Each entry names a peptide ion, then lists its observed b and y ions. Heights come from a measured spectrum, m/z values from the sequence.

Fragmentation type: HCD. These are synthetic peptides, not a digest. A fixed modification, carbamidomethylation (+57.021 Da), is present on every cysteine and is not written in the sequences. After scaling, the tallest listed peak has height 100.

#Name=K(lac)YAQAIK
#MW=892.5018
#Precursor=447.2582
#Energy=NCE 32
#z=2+
Peak m/z	Height	Ion
147.1128	59	y1
230.1499	1	y4^2+
260.1969	18	y2
282.1448	1	b4^2+
317.6634	1	b5^2+
331.2340	25	y3
347.2001	1	y6^2+
364.1867	18	b2
374.2054	1	b6^2+
435.2238	17	b3
459.2926	12	y4
530.3297	100	y5
563.2824	10	b4
634.3195	17	b5
693.3930	67	y6
747.4036	3	b6

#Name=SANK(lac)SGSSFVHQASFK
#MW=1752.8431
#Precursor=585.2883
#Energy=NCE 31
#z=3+
Peak m/z	Height	Ion
147.1128	100	y1
159.0764	36	b2
237.1214	2	b4^2+
273.1194	7	b3
294.1812	7	y2
359.1876	5	y6^2+
381.2133	3	y3
452.2504	6	y4
473.2354	23	b4
525.7720	8	y9^2+
560.2675	10	b5
580.3090	6	y5
597.7988	26	y11^2+
617.2889	2	b6
641.3148	39	y12^2+
717.3679	19	y6
741.3728	10	y13^2+
791.3530	1	b8
816.4363	6	y7
963.5047	3	y8
1050.5367	4	y9
1137.5687	1	y10
1194.5902	1	y11
1281.6222	4	y12

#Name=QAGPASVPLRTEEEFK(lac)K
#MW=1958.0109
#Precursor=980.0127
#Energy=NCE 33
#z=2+
Peak m/z	Height	Ion
147.1128	20	y1
200.1030	20	b2
257.1244	7	b3
347.2289	67	y2
425.2143	5	b5
494.2973	27	y3
512.2463	3	b6
611.3148	2	b7
623.3399	13	y4
674.8590	7	y10^2+
733.3677	5	b14^2+
752.3825	6	y5
851.9542	15	y14^2+
880.4649	39	y15^2+
906.9600	8	b16^2+
915.9835	14	y16^2+
1138.5739	5	y8
1207.6429	8	b12
1336.6855	9	b13
1348.7107	100	y10
1447.7792	14	y11
1465.7281	17	b14
1534.8112	19	y12
1605.8483	6	y13
1612.7965	36	b15
1702.9010	12	y14
1759.9225	16	y15
1830.9596	4	y16

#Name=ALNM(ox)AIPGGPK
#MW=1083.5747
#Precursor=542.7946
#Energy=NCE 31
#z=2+
Peak m/z	Height	Ion
147.1128	19	y1
185.1284	25	b2
228.1343	7	y5^2+
244.1656	8	y2
299.1714	16	b3
301.1870	8	y3
320.1949	8	y7^2+
358.2085	4	y4
393.7126	4	y8^2+
446.2068	8	b4
450.7340	10	y9^2+
455.2613	100	y5
517.2439	3	b5
568.3453	32	y6
630.3279	2	b6
639.3824	48	y7
784.4022	1	b8
786.4178	14	y8
841.4236	1	b9
900.4608	13	y9

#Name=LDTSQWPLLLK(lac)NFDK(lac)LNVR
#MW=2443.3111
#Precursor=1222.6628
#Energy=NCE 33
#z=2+
Peak m/z	Height	Ion
175.1190	33	y1
229.1183	24	b2
274.1874	9	y2
330.1660	26	b3
388.2303	26	y3
501.3144	24	y4
545.2566	23	b5
701.4304	86	y5
731.3359	27	b6
816.4574	22	y6
828.3887	4	b7
857.4985	4	y13^2+
963.5258	19	y7
1014.5674	4	y15^2+
1054.5568	4	b9
1077.5687	55	y8
1277.6848	61	y9
1390.7689	67	y10
1503.8529	35	y11
1616.9370	8	y12
1713.9897	100	y13
1900.0691	7	y14

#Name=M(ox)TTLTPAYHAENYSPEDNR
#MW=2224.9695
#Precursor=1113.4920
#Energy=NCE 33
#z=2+
Peak m/z	Height	Ion
175.1190	13	y1
249.0903	54	b2
289.1619	80	y2
350.1380	21	b3
404.1888	9	y3
564.2698	12	b5
630.2842	43	y5
666.2842	15	y11^2+
717.3162	32	y6
747.8159	9	y12^2+
783.3344	14	y13^2+
831.8608	46	y14^2+
880.3795	14	y7
882.3846	11	y15^2+
989.4505	6	y17^2+
994.4225	24	y8
1123.4651	27	y9
1194.5022	50	y10
1331.5610	51	y11
1494.6244	20	y12
1565.6615	10	y13
1662.7142	100	y14
1763.7620	14	y15

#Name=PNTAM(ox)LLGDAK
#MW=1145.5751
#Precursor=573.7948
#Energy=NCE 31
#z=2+
Peak m/z	Height	Ion
147.1128	63	y1
212.1030	100	b2
218.1499	84	y2
313.1506	27	b3
333.1768	11	y3
384.1878	14	b4
390.1983	40	y4
503.2824	31	y5
525.2684	11	y10^2+
531.2231	6	b5
616.3665	20	y6
644.3073	7	b6
757.3913	4	b7
763.4019	16	y7
814.4128	1	b8
834.4390	22	y8
929.4397	11	b9
935.4866	13	y9
1000.4768	3	b10
1049.5295	31	y10

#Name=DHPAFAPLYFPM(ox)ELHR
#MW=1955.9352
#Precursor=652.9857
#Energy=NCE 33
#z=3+
Peak m/z	Height	Ion
175.1190	22	y1
253.0931	71	b2
312.1779	8	y2
320.1479	3	b6^2+
350.1459	4	b3
351.1736	2	y5^2+
368.6743	21	b7^2+
399.7000	55	y6^2+
421.1830	11	b4
425.2163	2	b8^2+
425.2619	12	y3
473.2342	10	y7^2+
554.3045	13	y4
554.7659	1	y8^2+
568.2514	22	b5
639.2885	95	b6
659.8343	6	y10^2+
695.3528	2	y11^2+
701.3399	14	y5
736.3413	6	b7
798.3927	100	y6
849.4254	69	b8
852.9319	1	y14^2+
945.4611	20	y7
1012.4887	31	b9
1108.5244	16	y8
1159.5571	7	b10
1221.6085	4	y9
1318.6613	17	y10

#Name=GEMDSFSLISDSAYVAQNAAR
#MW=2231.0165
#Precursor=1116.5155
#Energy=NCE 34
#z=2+
Peak m/z	Height	Ion
175.1190	27	y1
187.0713	6	b2
317.1932	7	y3
431.2361	13	y4
559.2947	7	y5
630.3318	28	y6
729.4002	13	y7
892.4636	18	y8
963.5007	16	y9
1050.5327	38	y10
1165.5596	22	y11
1252.5917	100	y12
1365.6757	55	y13
1478.7598	15	y14
1565.7919	25	y15
1712.8602	6	y16

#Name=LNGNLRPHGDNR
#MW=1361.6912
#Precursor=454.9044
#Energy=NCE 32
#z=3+
Peak m/z	Height	Ion
175.1190	61	y1
228.1343	30	b2
289.1619	69	y2
348.1646	11	y6^2+
383.2219	2	b7^2+
399.1987	3	b4
426.2152	24	y7^2+
461.2103	10	y4
482.7572	20	y8^2+
539.7787	9	y9^2+
568.2894	100	y10^2+
594.7971	4	b11^2+
625.3109	82	y11^2+
668.3839	7	b6
695.3220	23	y6

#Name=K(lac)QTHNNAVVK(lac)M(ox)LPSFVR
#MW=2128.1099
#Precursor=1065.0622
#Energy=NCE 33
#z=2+
Peak m/z	Height	Ion
175.1190	47	y1
274.1874	10	y2
329.1819	39	b2
421.2558	16	y3
430.2296	42	b3
567.2885	19	b4
605.3406	100	y5
681.3315	16	b5
718.4246	40	y6
795.3744	23	b6
866.4115	43	b7
900.9749	16	y15^2+
965.4799	27	b8
1064.5483	82	b9
1065.5762	63	y8
1164.6445	27	y9
1263.7130	12	y10
1264.6644	15	b10
1448.7930	21	y12
1562.8359	14	y13

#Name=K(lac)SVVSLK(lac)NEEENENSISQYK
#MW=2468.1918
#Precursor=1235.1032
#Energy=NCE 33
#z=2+
Peak m/z	Height	Ion
147.1128	9	y1
288.1554	42	b2
310.1761	27	y2
387.2238	100	b3
438.2347	14	y3
486.2922	28	b4
525.2667	77	y4
725.3828	30	y6
839.4258	28	y7
1082.5112	21	y9
1340.5964	25	y11
1469.6390	24	y12
1583.6820	28	y13
1783.7981	16	y14